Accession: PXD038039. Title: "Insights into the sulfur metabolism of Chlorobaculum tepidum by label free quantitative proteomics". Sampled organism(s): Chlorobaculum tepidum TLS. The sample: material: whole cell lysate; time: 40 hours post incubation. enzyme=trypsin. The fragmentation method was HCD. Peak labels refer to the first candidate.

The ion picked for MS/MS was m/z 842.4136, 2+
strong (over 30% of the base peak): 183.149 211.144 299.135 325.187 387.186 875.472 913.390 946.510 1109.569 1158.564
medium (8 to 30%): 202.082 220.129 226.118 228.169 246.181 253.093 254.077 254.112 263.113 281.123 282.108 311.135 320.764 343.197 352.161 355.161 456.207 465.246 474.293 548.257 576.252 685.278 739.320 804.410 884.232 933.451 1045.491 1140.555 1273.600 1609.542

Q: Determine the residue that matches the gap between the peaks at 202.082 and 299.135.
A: That is a gap of 97.053, so it matches proline (P) (residue mass 97.053).

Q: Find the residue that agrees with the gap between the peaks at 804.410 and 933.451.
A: The observed gap, 129.041, agrees with the residue mass of glutamate (E), 129.043.

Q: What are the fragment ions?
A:
y2	246.181
y4	474.293
y7	804.410
y8	933.451
y10	1158.564
b2	202.082
b3	299.135
y2-H2O	228.169
y3-H2O	343.197
y10-H2O	1140.555
b3-H2O	281.123
b3-NH3	282.108
int. PIN	325.187
int. PQE	355.161
int. PQET	456.207
int. PQETND	685.278

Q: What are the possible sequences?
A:
* NSPINPQETNDLDVK, confident

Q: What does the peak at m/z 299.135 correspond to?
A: The signal at m/z 299.135 corresponds to b3, namely the first 3 residues (NSP), charge 1+.

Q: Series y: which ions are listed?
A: y2, y4, y7, y8 and y10.